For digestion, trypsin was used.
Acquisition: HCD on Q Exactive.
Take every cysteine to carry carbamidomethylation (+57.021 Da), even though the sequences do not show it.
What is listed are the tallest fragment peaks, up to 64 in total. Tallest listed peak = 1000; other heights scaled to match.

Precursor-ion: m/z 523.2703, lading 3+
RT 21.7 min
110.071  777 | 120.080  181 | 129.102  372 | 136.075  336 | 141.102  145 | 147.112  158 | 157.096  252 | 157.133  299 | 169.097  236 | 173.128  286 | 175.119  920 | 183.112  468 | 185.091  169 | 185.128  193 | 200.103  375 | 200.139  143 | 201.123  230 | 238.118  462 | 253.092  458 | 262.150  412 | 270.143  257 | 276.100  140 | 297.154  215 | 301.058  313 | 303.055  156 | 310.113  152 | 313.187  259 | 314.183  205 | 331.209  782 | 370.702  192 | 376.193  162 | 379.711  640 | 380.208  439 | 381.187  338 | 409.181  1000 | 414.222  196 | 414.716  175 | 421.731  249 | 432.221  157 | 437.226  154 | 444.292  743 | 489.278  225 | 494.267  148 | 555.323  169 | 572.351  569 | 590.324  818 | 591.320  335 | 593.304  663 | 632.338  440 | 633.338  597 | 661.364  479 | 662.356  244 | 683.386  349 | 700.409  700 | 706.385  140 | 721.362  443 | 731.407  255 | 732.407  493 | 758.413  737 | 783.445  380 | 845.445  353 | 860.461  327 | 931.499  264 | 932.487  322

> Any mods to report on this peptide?
Yes. What should be reported: oxidation on M8.

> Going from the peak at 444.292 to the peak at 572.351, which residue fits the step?
Delta = 128.059; match: glutamine (Q) (residue mass 128.059).

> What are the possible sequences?
HDGVIAQM[Oxidation]QQLGVR, confident

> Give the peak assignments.
409.181,b_4
175.119,y_1
331.209,y_3
110.071,imm(H)
444.292,y_4
700.409,y_6
593.304,b_6
572.351,y_5
253.092,b_2
721.362,b_7
783.445,y_7-CH4SO
683.386,y_6-NH3
381.187,a_4
313.187,IAQ internal
297.154,b_6++
314.183,y_3-NH3
555.323,y_5-NH3
310.113,b_3

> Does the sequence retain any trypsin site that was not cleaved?
There are none.

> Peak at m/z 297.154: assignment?
The peak at m/z 297.154 is the ion b_6++, which here means the first 6 residues (HDGVIA), charge 2+.